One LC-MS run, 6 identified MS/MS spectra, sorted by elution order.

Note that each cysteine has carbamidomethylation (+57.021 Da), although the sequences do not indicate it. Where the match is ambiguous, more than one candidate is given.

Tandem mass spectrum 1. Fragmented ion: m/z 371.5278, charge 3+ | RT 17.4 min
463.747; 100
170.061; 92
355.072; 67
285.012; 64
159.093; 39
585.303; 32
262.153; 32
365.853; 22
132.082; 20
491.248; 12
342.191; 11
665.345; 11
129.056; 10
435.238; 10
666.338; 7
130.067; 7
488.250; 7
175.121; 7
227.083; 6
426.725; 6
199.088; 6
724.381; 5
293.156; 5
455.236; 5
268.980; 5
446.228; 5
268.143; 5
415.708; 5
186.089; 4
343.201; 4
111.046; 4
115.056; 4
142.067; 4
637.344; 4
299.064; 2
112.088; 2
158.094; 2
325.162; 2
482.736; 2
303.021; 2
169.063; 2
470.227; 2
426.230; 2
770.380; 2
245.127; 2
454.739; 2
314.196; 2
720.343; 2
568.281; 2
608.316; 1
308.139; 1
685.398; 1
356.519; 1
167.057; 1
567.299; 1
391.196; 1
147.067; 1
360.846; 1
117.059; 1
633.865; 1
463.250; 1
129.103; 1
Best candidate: WGQRPPESR
Confidence: secure, 99%
Matched peaks:
| m/z | ion |
|---|---|
| 112.088 | R-NH3 immonium |
| 158.094 | y1-NH3 |
| 159.093 | W immonium |
| 175.121 | y1 |
| 186.089 | int. GQ |
| 245.127 | y2-NH3 |
| 262.153 | y2 |
| 293.156 | y5^2 |
| 342.191 | int. GQR |
| 365.853 | precursor-NH3^3 |
| 391.196 | y3 |
| 426.230 | y7-H2O^2 |
| 426.725 | y7-NH3^2 |
| 435.238 | y7^2 |
| 454.739 | y8-H2O^2 |
| 455.236 | y8-NH3^2 |
| 463.747 | y8^2 |
| 488.250 | y4 |
| 567.299 | y5-H2O |
| 568.281 | y5-NH3 |
| 585.303 | y5 |
| 724.381 | y6-NH3 |

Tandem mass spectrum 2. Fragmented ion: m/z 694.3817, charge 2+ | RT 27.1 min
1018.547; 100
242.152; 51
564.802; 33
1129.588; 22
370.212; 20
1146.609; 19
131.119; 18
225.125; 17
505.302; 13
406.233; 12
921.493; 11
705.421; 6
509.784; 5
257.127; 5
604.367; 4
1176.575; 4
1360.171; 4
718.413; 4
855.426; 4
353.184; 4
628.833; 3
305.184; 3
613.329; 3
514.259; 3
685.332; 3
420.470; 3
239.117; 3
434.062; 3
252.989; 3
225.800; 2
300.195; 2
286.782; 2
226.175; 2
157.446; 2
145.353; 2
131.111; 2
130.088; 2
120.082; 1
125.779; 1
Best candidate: LQQPSETVVTSAK
Confidence: secure, 99%
Matched peaks:
| m/z | ion |
|---|---|
| 130.088 | y1-NH3 |
| 225.125 | b2-NH3 |
| 242.152 | b2 |
| 257.127 | int. QQ |
| 300.195 | int. TVV |
| 305.184 | y3 |
| 353.184 | b3-NH3 |
| 370.212 | b3 |
| 406.233 | y4 |
| 505.302 | y5 |
| 509.784 | y10^2 |
| 564.802 | y11-H2O^2 |
| 604.367 | y6 |
| 628.833 | y12-H2O^2 |
| 705.421 | y7 |
| 921.493 | y9 |
| 1018.547 | y10 |
| 1129.588 | y11-NH3 |
| 1146.609 | y11 |

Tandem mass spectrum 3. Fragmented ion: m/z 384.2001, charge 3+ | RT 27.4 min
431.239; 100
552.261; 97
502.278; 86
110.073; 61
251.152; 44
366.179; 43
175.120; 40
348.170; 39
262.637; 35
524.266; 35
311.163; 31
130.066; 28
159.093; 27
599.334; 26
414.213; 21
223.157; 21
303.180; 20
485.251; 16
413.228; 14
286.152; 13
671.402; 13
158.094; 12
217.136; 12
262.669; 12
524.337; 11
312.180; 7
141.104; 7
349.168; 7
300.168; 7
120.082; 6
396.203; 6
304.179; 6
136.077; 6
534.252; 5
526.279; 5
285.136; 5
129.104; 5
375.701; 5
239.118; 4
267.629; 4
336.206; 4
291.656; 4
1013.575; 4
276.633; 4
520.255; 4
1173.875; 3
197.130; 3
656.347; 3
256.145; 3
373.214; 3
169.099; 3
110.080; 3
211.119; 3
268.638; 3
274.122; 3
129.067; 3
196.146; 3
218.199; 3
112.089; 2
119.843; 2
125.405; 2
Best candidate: HLDWPAQQR
Confidence: secure, 99%
Matched peaks:
| m/z | ion |
|---|---|
| 110.073 | H immonium |
| 112.089 | R-NH3 immonium |
| 141.104 | int. PA-CO |
| 158.094 | y1-NH3 |
| 159.093 | W immonium |
| 169.099 | int. PA |
| 175.120 | y1 |
| 223.157 | a2 |
| 251.152 | b2 |
| 267.629 | b4-H2O^2 |
| 276.633 | b4^2 |
| 286.152 | y2-NH3 |
| 291.656 | y5-NH3^2 |
| 300.168 | y5^2 |
| 303.180 | y2 |
| 348.170 | b3-H2O |
| 366.179 | b3 |
| 413.228 | y3-H2O |
| 414.213 | y3-NH3 |
| 431.239 | y3 |
| 485.251 | y4-NH3 |
| 502.278 | y4 |
| 524.266 | a4 |
| 534.252 | b4-H2O |
| 552.261 | b4 |
| 599.334 | y5 |

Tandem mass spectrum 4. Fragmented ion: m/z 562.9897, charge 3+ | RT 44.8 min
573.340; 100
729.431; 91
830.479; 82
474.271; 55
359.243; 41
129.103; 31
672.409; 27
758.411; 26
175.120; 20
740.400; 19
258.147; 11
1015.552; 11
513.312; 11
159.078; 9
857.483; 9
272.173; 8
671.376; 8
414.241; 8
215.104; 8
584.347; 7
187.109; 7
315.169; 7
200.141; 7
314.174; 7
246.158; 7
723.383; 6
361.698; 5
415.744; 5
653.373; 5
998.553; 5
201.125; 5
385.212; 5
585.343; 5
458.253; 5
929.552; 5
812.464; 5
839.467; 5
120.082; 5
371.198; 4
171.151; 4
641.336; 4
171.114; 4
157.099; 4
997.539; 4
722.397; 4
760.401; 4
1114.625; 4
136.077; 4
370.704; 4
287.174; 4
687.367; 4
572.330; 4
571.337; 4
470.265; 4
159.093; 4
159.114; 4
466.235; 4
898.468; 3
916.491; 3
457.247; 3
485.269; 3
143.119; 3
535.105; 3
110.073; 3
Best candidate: AKDVVASSVTGVVDLAR
Confidence: secure, 98%
Matched peaks:
| m/z | ion |
|---|---|
| 129.103 | int. GV-CO |
| 143.119 | int. VA-CO |
| 157.099 | int. GV |
| 159.078 | int. AS |
| 159.114 | int. SV-CO |
| 171.114 | int. VA |
| 175.120 | y1 |
| 187.109 | int. SV |
| 200.141 | b2 |
| 201.125 | int. VT |
| 215.104 | int. DV |
| 246.158 | y2 |
| 258.147 | int. VAS |
| 287.174 | y5^2 |
| 314.174 | int. DVV |
| 315.169 | b3 |
| 359.243 | y3 |
| 370.704 | b8-H2O^2 |
| 371.198 | b8-NH3^2 |
| 385.212 | int. DVVA |
| 414.241 | b4 |
| 415.744 | y8^2 |
| 457.247 | y4-NH3 |
| 474.271 | y4 |
| 513.312 | b5 |
| 573.340 | y5 |
| 584.347 | b6 |
| 653.373 | b7-H2O |
| 671.376 | b7 |
| 672.409 | y6 |
| 729.431 | y7 |
| 740.400 | b8-H2O |
| 758.411 | b8 |
| 812.464 | y8-H2O |
| 830.479 | y8 |
| 839.467 | b9-H2O |
| 857.483 | b9 |
| 929.552 | y9 |
| 997.539 | b11-H2O |
| 1015.552 | b11 |
| 1114.625 | b12 |

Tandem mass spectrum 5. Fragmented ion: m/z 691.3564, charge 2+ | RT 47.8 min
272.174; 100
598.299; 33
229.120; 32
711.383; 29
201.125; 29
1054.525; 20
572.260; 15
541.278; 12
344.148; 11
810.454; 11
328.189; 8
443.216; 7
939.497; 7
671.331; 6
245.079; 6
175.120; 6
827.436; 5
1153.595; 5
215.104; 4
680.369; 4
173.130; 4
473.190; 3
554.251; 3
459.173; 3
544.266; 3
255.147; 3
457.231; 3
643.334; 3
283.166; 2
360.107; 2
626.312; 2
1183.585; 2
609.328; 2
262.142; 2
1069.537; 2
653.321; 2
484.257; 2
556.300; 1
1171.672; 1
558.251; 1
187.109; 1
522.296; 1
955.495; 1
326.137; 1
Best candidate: DLVDEVIGGPDPR
Confidence: secure, 99%
Matched peaks:
| m/z | ion |
|---|---|
| 175.120 | y1 |
| 187.109 | int. VD-CO |
| 201.125 | a2 |
| 215.104 | int. VD |
| 229.120 | b2 |
| 245.079 | int. DE |
| 255.147 | y2-NH3 |
| 272.174 | y2 |
| 326.137 | int. VDE-H2O |
| 328.189 | b3 |
| 344.148 | int. VDE |
| 443.216 | b4 |
| 457.231 | int. LVDE |
| 484.257 | y4 |
| 541.278 | y5 |
| 544.266 | a5 |
| 554.251 | b5-H2O |
| 572.260 | b5 |
| 598.299 | y6 |
| 643.334 | a6 |
| 653.321 | b6-H2O |
| 671.331 | b6 |
| 711.383 | y7 |
| 810.454 | y8 |
| 939.497 | y9 |
| 1054.525 | y10 |
| 1153.595 | y11 |

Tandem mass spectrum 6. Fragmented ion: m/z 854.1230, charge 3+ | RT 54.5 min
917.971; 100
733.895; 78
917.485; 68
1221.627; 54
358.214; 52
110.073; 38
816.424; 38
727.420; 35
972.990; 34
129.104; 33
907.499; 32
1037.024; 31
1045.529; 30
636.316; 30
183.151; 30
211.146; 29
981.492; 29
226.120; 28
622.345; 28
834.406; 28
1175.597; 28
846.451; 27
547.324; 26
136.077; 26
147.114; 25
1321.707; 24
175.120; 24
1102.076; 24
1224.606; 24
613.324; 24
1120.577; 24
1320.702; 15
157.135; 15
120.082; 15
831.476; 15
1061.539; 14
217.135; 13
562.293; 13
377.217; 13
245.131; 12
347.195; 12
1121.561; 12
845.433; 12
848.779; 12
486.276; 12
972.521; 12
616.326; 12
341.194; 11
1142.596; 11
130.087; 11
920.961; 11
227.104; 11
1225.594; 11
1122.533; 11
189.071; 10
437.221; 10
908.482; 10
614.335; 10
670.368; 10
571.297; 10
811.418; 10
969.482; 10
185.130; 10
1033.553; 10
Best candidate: LPFLQQPSETVVTSAKDVVASSVTG
Confidence: probable, 90%
Matched peaks:
| m/z | ion |
|---|---|
| 120.082 | F immonium |
| 183.151 | a2 |
| 211.146 | b2 |
| 217.135 | int. PF-CO |
| 226.120 | int. QP |
| 245.131 | int. PF |
| 358.214 | b3 |
| 727.420 | b6 |
| 816.424 | y9-H2O |
| 834.406 | y9 |
| 908.482 | y19-H2O^2 |
| 917.485 | y19^2 |
| 972.990 | y20-NH3^2 |
| 981.492 | y20^2 |
| 1033.553 | y11 |
| 1037.024 | y21-NH3^2 |
| 1045.529 | y21^2 |
| 1102.076 | y22^2 |
| 1120.577 | y12 |
| 1175.597 | y23^2 |
| 1221.627 | y13 |
| 1320.702 | y14 |
| 1321.707 | b12-H2O |

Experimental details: Organism of origin: Homo sapiens. Fragmented by HCD.